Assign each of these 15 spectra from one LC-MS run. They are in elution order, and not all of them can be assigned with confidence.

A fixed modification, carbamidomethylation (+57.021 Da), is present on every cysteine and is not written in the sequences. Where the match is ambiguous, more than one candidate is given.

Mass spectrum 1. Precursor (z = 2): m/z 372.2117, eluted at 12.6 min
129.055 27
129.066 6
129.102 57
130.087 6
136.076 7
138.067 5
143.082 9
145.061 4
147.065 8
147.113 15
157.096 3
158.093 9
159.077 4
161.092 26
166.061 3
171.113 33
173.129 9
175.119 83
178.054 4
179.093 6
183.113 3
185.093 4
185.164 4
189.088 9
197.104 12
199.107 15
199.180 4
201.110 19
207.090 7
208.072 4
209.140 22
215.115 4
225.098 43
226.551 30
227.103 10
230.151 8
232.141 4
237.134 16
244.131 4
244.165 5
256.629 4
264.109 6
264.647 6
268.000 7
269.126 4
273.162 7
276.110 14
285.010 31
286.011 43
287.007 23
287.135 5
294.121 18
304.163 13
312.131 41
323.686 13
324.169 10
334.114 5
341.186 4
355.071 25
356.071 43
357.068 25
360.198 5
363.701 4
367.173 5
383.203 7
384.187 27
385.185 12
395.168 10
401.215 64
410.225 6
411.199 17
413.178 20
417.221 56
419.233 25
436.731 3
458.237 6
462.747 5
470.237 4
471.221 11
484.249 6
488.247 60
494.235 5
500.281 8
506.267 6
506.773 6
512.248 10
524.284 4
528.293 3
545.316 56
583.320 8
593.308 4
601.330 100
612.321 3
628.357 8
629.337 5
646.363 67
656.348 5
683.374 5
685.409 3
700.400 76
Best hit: no peptide assigned
Seems to contain ions of: TSSHVLSPER [z=3] - 175.119 y1; 189.088 b2; 304.163 y2; 401.215 y3; 413.178 b4; 488.247 y4; 512.248 b5; 601.330 y5; 700.400 y6

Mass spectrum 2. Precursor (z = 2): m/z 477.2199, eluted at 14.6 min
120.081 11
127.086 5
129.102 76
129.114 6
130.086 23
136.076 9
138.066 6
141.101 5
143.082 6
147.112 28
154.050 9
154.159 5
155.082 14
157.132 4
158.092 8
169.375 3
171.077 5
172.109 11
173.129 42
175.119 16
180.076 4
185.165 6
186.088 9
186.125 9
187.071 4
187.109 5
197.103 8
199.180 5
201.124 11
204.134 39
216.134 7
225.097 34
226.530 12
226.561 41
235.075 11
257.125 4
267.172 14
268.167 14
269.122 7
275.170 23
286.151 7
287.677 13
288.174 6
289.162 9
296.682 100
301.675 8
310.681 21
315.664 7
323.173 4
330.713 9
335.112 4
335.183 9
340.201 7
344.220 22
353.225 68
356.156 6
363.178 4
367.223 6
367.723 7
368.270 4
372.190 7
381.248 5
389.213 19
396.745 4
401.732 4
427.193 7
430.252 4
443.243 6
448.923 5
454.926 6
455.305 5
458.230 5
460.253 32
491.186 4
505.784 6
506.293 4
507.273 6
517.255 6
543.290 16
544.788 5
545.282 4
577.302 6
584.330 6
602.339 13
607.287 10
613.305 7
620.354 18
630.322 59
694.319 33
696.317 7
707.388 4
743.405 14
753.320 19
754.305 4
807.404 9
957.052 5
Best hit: unassigned
Seems to contain ions of: HSKPGLLSM[Oxidation]ANAGK [z=3] - 147.112 y1; 204.134 y2; 225.097 b2; 275.170 y3; 389.213 y4; 460.253 y5; 607.287 y6; 620.354 b6; 694.319 y7; 807.404 y8

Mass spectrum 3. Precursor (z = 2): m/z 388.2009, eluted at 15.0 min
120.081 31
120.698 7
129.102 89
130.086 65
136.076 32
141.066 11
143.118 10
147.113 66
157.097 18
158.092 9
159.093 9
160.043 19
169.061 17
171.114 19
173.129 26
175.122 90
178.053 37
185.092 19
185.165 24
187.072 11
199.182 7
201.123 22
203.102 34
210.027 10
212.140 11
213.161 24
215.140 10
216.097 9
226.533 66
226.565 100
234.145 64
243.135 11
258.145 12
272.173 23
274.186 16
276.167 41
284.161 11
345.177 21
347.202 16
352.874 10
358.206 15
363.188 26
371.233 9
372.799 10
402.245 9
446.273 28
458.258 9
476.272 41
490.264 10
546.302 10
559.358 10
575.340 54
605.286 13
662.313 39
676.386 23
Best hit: LGDVDTR, 75%
Annotation: 143.118 a2; 158.092 y1-NH3; 171.114 b2; 175.122 y1; 258.145 a3; 276.167 y2; 490.264 y4; 605.286 y5; 662.313 y6

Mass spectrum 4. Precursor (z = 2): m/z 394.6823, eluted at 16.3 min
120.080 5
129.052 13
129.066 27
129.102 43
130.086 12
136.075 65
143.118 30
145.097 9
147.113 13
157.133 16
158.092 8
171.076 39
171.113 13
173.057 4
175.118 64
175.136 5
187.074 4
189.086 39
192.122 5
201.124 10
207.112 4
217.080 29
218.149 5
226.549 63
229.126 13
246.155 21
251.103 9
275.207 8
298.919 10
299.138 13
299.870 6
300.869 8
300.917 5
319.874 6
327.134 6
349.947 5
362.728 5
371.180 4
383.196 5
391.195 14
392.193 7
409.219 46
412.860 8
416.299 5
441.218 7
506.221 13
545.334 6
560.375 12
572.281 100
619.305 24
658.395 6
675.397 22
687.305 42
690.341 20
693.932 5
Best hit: none found

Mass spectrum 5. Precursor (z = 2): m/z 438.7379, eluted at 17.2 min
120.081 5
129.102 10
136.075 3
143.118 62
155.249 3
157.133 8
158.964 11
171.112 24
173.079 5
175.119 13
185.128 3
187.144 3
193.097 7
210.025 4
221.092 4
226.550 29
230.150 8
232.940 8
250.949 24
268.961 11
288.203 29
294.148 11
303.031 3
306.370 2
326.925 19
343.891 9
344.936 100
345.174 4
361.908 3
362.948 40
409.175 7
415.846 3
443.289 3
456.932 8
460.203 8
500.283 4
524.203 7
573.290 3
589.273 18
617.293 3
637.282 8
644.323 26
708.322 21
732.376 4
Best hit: GYRPDLR, 45%
Annotation: 136.075 imm. Y; 175.119 y1; 193.097 a2; 221.092 b2; 288.203 y2; 500.283 y4; 589.273 b5

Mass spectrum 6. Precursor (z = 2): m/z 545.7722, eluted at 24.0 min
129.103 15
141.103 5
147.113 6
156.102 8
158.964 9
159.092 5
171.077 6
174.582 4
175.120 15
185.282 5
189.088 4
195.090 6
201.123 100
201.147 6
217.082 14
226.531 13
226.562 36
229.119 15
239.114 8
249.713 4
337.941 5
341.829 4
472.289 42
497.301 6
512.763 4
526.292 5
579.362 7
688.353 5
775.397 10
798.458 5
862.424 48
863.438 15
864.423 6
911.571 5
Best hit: DISSTDPTVR, 90%
Annotation: 171.077 int. ST-H2O; 175.120 y1; 189.088 int. ST; 201.123 a2; 217.082 int. TD; 229.119 b2; 472.289 y4; 775.397 y7; 862.424 y8

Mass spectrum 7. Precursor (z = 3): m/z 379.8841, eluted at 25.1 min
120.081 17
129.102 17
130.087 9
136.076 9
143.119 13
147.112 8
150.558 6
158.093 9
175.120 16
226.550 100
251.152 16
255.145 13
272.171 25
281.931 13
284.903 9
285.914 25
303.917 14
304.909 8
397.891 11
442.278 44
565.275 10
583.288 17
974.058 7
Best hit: LHSTSGIGLPR, 30% or IHSTSGIGLPR, 30% or IHSTSGLGLPR, 30%
Annotation under the best match: 158.093 y1-NH3; 175.120 y1; 251.152 b2; 255.145 y2-NH3; 272.171 y2; 442.278 y4; 565.275 b6-H2O; 583.288 b6

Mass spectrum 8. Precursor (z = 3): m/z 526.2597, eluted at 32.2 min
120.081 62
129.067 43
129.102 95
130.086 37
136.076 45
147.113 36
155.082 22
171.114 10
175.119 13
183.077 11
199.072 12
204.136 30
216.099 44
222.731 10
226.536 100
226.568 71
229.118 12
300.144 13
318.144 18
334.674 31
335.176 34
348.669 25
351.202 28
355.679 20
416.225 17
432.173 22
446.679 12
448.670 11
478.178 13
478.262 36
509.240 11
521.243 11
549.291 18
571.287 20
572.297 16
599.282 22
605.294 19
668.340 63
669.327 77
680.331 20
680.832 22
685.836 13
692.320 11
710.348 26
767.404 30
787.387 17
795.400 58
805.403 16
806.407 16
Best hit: no confident match

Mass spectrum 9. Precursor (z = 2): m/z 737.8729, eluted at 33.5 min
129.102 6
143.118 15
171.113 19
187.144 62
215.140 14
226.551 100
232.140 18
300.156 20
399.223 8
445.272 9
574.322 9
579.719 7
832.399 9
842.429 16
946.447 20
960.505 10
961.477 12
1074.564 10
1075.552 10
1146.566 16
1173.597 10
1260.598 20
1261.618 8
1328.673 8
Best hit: ITGGTRGDAEREGR, 50%
Annotation: 187.144 a2; 215.140 b2; 232.140 y2; 832.399 y7; 1146.566 y10; 1260.598 y12

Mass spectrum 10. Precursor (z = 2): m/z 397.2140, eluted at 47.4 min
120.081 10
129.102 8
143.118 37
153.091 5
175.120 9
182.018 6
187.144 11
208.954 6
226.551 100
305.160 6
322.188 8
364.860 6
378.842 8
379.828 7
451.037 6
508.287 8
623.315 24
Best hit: GLDSVFR, 85%
Annotation: 120.081 imm. F; 143.118 a2; 175.120 y1; 305.160 y2-NH3; 322.188 y2; 508.287 y4; 623.315 y5

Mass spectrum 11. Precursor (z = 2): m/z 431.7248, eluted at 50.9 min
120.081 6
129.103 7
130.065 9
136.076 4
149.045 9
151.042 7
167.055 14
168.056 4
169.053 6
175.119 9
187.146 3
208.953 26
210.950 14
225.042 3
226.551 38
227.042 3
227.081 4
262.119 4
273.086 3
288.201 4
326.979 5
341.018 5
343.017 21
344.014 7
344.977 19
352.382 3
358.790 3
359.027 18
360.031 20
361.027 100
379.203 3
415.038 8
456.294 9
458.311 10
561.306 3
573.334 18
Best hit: unassigned

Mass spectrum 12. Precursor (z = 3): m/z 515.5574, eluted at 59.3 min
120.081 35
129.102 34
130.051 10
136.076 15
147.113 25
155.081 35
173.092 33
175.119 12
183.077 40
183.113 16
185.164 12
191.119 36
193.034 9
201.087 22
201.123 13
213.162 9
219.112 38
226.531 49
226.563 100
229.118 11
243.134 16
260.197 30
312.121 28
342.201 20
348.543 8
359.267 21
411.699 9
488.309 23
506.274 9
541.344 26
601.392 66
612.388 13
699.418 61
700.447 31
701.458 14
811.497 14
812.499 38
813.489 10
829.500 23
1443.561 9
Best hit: unidentified

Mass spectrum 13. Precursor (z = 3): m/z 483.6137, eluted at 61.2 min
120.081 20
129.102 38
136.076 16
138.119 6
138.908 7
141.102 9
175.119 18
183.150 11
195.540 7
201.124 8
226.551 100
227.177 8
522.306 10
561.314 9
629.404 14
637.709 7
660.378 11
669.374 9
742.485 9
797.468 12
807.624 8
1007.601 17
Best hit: APSSVPIKFFTVR, 90%
Annotation: 120.081 imm. F; 141.102 a2; 175.119 y1; 522.306 y4; 669.374 y5; 797.468 y6; 1007.601 y8

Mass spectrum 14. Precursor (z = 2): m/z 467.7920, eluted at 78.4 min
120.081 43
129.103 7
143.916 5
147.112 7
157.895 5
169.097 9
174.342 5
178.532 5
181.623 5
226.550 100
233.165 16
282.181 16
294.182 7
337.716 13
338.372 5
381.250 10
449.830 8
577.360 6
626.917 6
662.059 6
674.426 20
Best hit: LFPALVFK, 85%
Annotation: 120.081 imm. F; 129.103 y1-H2O; 147.112 y1; 233.165 a2; 282.181 int. PAL; 294.182 y2; 337.716 y6 2+; 381.250 int. PALV; 674.426 y6

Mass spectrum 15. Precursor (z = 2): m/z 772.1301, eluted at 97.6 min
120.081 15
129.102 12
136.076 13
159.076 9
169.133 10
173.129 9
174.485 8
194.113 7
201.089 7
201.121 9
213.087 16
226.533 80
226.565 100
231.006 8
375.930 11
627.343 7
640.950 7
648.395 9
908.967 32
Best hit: no reliable match

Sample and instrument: The sample was taken from Fomitopsis pinicola. Protease: trypsin. Mass spectrometer used: Orbitrap Exploris 480.